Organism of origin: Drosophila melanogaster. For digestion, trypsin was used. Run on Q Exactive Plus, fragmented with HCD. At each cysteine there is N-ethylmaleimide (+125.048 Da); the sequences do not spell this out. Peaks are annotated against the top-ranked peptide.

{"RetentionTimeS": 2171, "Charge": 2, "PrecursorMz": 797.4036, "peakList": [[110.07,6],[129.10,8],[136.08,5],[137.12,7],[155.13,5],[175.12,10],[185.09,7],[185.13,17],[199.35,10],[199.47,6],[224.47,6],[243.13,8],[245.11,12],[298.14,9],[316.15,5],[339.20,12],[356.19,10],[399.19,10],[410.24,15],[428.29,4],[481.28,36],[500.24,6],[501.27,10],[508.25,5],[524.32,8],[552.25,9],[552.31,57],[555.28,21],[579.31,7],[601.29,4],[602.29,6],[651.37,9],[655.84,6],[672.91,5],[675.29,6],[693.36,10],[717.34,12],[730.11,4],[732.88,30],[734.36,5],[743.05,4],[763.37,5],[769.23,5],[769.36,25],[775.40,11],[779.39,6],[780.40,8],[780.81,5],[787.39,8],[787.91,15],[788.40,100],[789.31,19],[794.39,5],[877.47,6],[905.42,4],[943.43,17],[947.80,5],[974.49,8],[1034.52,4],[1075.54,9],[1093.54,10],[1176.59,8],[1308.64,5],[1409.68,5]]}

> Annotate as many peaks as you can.
185.13 is y1 +R(+10), 501.27 is y4 +TNT, 717.34 is y6 +SE, 943.43 is y8 +PE, 555.28 is y9++ +R(+10), 732.88 is y12++ +LIE, 243.13 is b2 +EL, 651.37 is b5 +IER(+10), 877.47 is b7 +PE, 1093.54 is b9 +SE, 1308.64 is b11 +TN, 1409.68 is b12 +T, 1075.54 is b9-H2O, 1176.59 is b10-H2O, 788.40 is prec-H2O++

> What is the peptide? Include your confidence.
ELIER(+10)PESETNTR(+10)
P(correct): 0.99

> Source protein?
Host cell factor (Hcf, Q9V4C8), residues 1220 to 1232.

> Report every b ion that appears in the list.
b2, b5, b7, b9, b11 and b12.

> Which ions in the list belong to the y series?
y1, y4, y6, y8, y9 and y12.